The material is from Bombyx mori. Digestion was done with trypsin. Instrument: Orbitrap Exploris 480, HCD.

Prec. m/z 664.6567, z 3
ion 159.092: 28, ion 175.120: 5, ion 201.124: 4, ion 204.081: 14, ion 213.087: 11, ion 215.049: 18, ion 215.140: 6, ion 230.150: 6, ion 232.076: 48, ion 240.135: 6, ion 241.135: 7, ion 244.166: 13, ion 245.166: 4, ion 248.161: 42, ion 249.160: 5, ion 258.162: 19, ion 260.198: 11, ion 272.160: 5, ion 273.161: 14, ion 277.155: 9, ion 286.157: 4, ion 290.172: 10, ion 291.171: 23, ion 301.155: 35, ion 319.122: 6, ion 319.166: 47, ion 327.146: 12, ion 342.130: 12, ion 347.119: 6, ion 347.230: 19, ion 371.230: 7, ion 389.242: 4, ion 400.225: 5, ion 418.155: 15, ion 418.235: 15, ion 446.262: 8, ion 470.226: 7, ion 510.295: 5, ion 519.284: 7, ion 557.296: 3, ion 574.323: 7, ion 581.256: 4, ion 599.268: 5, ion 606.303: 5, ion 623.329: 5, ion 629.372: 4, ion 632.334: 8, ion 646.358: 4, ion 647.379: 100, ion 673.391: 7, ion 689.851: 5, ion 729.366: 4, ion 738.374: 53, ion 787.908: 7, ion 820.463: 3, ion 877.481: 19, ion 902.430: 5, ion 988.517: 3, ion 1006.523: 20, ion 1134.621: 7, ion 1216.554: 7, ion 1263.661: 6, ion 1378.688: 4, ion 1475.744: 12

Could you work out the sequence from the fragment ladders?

A neutral mass of 1990.948 Da follows from the precursor at m/z 664.6567 with charge 3+.

The y ladder begins at 19.018 (water plus a proton) and is read from the C-terminus:
y2 260.198: +241.180 = possibly K + L/I
y3 389.242: +129.044 = E
y4 446.262: +57.020 = G
y5 574.323: +128.061 = Q
y6 673.391: +99.068 = V
y7 820.463: +147.072 = F
y8 877.481: +57.018 = G
y9 1006.523: +129.042 = E
y10 1134.621: +128.098 = K
y11 1263.661: +129.040 = E
y12 1378.688: +115.027 = D
y13 1475.744: +97.056 = P
Gap from the last y ion to MH+: 516.21 = a gap, not read here

b ions read from the N-terminal end; the starting point is a proton (1.007):
b2 232.076: +231.069 = possibly A + C(+57.02)
b3 418.155: +186.079 = W

From b 418.155, y 1475.744 and the neutral mass: 99.06 = V

The steps fix {231.069}WVPDEKEGFVQGE{241.180}, where a mass stands for residues that they leave open.

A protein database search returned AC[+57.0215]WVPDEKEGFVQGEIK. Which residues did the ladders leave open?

- AC[+57.0215]: calculated 231.068, observed 231.069
- IK: calculated 241.179, observed 241.180
Total: 1990.946 Da calculated, 1990.948 Da from the precursor.

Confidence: 0.99
Matched peaks: {"y2+": 260.198, "y3+": 389.242, "y4+": 446.262, "y5+": 574.323, "y6+": 673.391, "y7+": 820.463, "y8+": 877.481, "y9+": 1006.523, "y10+": 1134.621, "y11+": 1263.661, "y11++": 632.334, "y12+": 1378.688, "y12++": 689.851, "y13+": 1475.744, "y13++": 738.374, "y14++": 787.908, "b2+": 232.076, "b3+": 418.155, "y3-H2O+": 371.230, "y5-NH3+": 557.296, "y9-H2O+": 988.517, "y11-H2O++": 623.329, "y13-H2O++": 729.366, "a2+": 204.081, "PDE internal": 342.130, "PDEK internal": 470.226, "PDEKE internal": 599.268, "immonium W": 159.092}